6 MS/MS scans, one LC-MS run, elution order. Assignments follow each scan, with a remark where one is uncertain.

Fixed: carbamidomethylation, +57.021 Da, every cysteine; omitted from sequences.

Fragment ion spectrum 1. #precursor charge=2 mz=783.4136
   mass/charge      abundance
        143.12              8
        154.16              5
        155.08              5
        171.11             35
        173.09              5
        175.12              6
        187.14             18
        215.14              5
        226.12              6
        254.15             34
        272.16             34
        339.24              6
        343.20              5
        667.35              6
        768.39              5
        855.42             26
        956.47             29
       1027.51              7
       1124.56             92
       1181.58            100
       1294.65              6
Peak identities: -
Leading candidate: no confident match

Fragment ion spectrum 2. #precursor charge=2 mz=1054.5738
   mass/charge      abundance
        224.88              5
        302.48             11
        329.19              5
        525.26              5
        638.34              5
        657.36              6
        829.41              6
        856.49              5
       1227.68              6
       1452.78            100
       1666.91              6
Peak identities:
329.19,y3 +PGR
657.36,y6 +LSQ
829.41,y8 +GD
1227.68,y12
1452.78,y15 +PGA
1666.91,y17 +TL
525.26,b5-H2O
Leading candidate: QIAETLPGASVLVGDLSQPGR
Posterior probability: 90%
Runners-up: none in contention
Formula: C91H154N26O31; Mass error: +2.7 ppm; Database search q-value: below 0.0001; Order not shown by the fragments: Q1-E4, T5-L6, P7-A9, S10-V13, G14-D15, L16-Q18, P19-R21

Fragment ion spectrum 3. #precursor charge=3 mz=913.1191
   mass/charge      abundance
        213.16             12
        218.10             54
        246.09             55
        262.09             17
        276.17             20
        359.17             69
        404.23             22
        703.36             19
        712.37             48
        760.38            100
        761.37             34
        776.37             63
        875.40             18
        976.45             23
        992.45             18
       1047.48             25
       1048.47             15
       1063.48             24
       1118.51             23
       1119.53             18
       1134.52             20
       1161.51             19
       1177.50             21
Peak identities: -
Leading candidate: no peptide assigned

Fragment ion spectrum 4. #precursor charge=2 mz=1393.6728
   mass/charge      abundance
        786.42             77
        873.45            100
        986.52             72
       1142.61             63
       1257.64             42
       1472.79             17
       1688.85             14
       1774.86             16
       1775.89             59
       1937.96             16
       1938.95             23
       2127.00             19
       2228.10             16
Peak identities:
786.42,y7
873.45,y8 +S
986.52,y9 +L
1142.61,y11 +GV
1257.64,y12 +D
1774.86,y17
1937.96,y18 +Y
1938.95,y18 isotope
Leading candidate: MDSLLTSTYSSETLDGVLSPNDTLAR
Posterior probability: 45%
Runners-up: MDSILTSTYSSETLDGVLSPNDTLAR, probability 45%
Mass alone cannot separate the I and L versions.

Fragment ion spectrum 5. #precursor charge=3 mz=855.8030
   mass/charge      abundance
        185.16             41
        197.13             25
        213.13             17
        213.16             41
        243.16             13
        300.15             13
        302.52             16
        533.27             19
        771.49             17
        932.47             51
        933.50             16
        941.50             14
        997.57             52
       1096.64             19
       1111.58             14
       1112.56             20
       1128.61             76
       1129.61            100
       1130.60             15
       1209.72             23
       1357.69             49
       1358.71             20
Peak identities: -
Leading candidate: no reliable match

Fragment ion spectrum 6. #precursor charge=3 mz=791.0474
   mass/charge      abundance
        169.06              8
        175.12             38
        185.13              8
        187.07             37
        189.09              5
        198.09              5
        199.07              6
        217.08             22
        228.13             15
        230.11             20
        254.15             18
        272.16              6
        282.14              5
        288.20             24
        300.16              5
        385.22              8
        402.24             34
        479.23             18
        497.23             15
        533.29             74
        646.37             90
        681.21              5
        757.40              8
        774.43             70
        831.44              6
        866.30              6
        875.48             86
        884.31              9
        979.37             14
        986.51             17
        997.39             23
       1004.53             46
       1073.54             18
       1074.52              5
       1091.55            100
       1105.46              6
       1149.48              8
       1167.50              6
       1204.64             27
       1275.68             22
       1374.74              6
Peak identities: -
Leading candidate: no peptide assigned

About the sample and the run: Species of origin: Microbacterium sp. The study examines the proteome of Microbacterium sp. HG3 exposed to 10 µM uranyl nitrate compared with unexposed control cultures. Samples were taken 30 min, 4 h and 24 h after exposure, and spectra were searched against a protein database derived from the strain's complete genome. Sample conditions: strain: HG3. Proteolysis was carried out with trypsin. Instrument | Q Exactive HF.